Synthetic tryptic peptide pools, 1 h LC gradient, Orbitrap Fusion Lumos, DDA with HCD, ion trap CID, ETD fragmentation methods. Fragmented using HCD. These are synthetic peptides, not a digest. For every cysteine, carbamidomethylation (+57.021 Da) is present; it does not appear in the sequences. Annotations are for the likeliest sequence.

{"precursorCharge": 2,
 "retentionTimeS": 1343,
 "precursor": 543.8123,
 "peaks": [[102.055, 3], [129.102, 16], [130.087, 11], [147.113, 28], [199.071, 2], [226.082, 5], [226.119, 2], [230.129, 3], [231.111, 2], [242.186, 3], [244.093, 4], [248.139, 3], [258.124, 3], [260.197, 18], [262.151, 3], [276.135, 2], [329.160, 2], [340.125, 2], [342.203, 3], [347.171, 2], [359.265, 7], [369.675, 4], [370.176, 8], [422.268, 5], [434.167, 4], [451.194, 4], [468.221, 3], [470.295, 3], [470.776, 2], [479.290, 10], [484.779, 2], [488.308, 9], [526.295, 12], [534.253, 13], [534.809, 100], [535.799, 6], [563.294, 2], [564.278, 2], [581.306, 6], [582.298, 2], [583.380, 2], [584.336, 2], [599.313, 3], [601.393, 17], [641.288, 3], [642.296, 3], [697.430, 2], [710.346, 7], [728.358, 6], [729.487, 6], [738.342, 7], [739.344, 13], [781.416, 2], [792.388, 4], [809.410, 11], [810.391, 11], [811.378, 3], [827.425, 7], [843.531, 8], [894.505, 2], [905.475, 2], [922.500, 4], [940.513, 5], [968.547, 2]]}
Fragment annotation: y1 +K (147.11); y2 +L (260.20); y3 +V (359.27); y4 +E (488.31); y5 +L (601.39); y6 +K (729.49); y7 +N (843.53); y7(2+) (422.27); y8(2+) +N (479.29); b2 +EN (244.09); b5 +NKL (599.31); b6 +E (728.36); b7 +V (827.43); b8 +L (940.51); y1-H2O (129.10); y1-NH3 (130.09); y2-H2O (242.19); y4-H2O (470.30); y5-H2O (583.38); b2-H2O (226.08); b3-H2O (340.13); b4-H2O (468.22); b5-H2O (581.31); b6-H2O (710.35); b7-H2O (809.41); b8-H2O (922.50); a1 (102.06); p-H2O(2+) (534.81); internal LEV (342.20)
Peptide candidates:
1. ENNKLEVLK | 0.99
PTMs: none
Formula: C47H83N13O16
Calculated monoisotopic mass: 1085.6081 Da
Precursor mass error: +1.8 ppm
Backbone bonds with an ion: 8 of 8
Observed mass: 1085.610 Da
Residues whose order the peaks leave open: none